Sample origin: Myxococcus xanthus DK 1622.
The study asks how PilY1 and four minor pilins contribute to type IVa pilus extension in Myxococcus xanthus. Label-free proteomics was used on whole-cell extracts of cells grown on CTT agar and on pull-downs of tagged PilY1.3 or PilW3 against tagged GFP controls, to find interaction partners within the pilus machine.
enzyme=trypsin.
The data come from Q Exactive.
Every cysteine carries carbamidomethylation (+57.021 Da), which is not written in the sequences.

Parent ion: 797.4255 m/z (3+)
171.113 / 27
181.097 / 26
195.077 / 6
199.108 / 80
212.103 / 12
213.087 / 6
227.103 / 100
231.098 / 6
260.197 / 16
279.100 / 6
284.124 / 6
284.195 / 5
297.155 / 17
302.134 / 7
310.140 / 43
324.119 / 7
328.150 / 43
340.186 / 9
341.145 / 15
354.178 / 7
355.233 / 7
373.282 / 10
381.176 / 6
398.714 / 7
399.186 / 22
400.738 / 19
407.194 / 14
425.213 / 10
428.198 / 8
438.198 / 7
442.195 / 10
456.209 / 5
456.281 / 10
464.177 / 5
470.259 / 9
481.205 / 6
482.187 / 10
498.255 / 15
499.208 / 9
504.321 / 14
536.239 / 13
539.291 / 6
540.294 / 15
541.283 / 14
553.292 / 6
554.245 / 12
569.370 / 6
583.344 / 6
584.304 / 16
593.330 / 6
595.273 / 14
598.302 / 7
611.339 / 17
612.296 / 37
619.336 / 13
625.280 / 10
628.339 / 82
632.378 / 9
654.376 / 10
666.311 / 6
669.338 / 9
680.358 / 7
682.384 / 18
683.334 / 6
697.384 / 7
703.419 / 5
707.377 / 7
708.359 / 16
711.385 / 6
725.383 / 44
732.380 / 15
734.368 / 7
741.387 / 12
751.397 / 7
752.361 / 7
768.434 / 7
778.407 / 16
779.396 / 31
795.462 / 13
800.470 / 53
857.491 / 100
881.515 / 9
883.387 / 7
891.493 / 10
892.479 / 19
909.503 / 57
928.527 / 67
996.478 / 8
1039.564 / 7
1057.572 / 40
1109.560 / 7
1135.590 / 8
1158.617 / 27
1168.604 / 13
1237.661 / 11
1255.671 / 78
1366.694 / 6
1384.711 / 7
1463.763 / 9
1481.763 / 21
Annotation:
- 260.20: y2
- 373.28: y3
- 504.32: y4
- 632.38: y5
- 703.42: y6
- 800.47: y7
- 400.74: y7++
- 857.49: y8
- 928.53: y9
- 1057.57: y10
- 1158.62: y11
- 1255.67: y12
- 628.34: y12++
- 1384.71: y13
- 1481.76: y14
- 741.39: y14++
- 212.10: b2
- 341.15: b3
- 442.20: b4
- 612.30: b6
- 725.38: b7
- 909.50: b9
- 1135.59: b11
- 1039.56: y10-H2O
- 1237.66: y12-H2O
- 619.34: y12-H2O++
- 1366.69: y13-H2O
- 1463.76: y14-H2O
- 732.38: y14-H2O++
- 195.08: b2-NH3
- 324.12: b3-NH3
- 481.21: b5-H2O
- 482.19: b5-NH3
- 595.27: b6-NH3
- 707.38: b7-H2O
- 708.36: b7-NH3
- 778.41: b8-H2O
- 779.40: b8-NH3
- 891.49: b9-H2O
- 892.48: b9-NH3
- 584.30: a6
- 697.38: a7
- 171.11: int. GL
- 181.10: int. PT-H2O
- 199.11: int. PT
- 213.09: int. ET-H2O
- 227.10: int. PE
- 231.10: int. ET
- 284.12: int. TEA-H2O
- 284.20: int. GLL
- 297.16: int. PAQ
- 302.13: int. TEA
- 310.14: int. PET-H2O
- 328.15: int. PET
- 340.19: int. LPE
- 354.18: int. GPAQ
- 355.23: int. GLLA
- 399.19: int. PTEA
- 428.20: int. PAQM
- 456.21: int. PTEAG
- 498.26: int. PETGL
- 541.28: int. PAQML
- 554.25: int. PEPTE
- 611.34: int. PETGLL
- 625.28: int. PEPTEA
Proposed sequence: NPETGLLALPEPTEAGPAQMLIK
Reliability: 99%
PTMs: none | Formula: C106H176N26O34S | Theoretical neutral mass: 2389.2563 Da | Mass error: -0.7 ppm | Matched intensity: 83% | Bond coverage: 18 of 22 | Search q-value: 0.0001 | Protein: Lipoprotein (MXAN_7039, Q1CWS1) | Observed mass: 2389.255 Da | Residues whose order the peaks leave open: N1-P2, G5-L6, A8-L9, I22-K23